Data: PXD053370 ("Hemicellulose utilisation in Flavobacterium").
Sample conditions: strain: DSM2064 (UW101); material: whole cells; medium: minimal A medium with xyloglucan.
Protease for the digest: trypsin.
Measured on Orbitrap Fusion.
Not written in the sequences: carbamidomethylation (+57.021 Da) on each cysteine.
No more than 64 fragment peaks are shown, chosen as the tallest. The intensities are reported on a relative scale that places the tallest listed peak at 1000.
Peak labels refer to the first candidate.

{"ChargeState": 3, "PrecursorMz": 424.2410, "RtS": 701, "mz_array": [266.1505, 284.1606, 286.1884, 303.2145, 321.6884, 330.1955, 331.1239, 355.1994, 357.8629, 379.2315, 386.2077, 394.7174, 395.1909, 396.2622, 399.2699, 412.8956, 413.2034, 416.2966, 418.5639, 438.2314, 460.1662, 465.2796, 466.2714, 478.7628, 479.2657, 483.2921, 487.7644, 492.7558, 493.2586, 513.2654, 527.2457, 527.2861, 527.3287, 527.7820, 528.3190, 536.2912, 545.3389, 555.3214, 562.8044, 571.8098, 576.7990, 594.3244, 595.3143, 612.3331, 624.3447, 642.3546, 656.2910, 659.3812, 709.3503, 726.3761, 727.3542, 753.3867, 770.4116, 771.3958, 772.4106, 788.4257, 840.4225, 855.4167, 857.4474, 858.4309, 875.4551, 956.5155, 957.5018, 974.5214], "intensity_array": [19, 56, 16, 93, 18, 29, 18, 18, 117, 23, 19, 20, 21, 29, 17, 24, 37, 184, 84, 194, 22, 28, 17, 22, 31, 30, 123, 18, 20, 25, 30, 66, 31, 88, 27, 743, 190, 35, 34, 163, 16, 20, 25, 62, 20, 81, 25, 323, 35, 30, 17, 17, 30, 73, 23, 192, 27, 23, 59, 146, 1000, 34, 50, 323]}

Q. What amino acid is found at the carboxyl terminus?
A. R (arginine).

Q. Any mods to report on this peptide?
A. No, none.

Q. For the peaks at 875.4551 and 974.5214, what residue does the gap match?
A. The gap is 99.0663, which matches valine (V), residue mass 99.0684.

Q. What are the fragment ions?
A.
m/z 303.2145: y2+
m/z 416.2966: y3+
m/z 545.3389: y4+
m/z 659.3812: y5+
m/z 330.1955: y5++
m/z 788.4257: y6+
m/z 394.7174: y6++
m/z 875.4551: y7+
m/z 438.2314: y7++
m/z 974.5214: y8+
m/z 487.7644: y8++
m/z 536.2912: y9++
m/z 357.8629: y9+++
m/z 571.8098: y10++
m/z 396.2622: b4+
m/z 483.2921: b5+
m/z 612.3331: b6+
m/z 726.3761: b7+
m/z 855.4167: b8+
m/z 286.1884: y2-NH3+
m/z 399.2699: y3-NH3+
m/z 527.3287: y4-H2O+
m/z 642.3546: y5-NH3+
m/z 770.4116: y6-H2O+
m/z 771.3958: y6-NH3+
m/z 857.4474: y7-H2O+
m/z 858.4309: y7-NH3+
m/z 956.5155: y8-H2O+
m/z 957.5018: y8-NH3+
m/z 478.7628: y8-H2O++
m/z 527.2861: y9-H2O++
m/z 527.7820: y9-NH3++
m/z 562.8044: y10-H2O++
m/z 379.2315: b4-NH3+
m/z 465.2796: b5-H2O+
m/z 594.3244: b6-H2O+
m/z 709.3503: b7-NH3+
m/z 418.5639: p-NH3+++
m/z 266.1505: internal-PVS-H2O
m/z 284.1606: internal-PVS
m/z 331.1239: internal-SEN
m/z 355.1994: internal-APVS
m/z 413.2034: internal-PVSE
m/z 460.1662: internal-SENE
m/z 527.2457: internal-PVSEN
m/z 656.2910: internal-PVSENE

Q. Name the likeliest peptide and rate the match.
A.
  KAPVSENELKR, 99%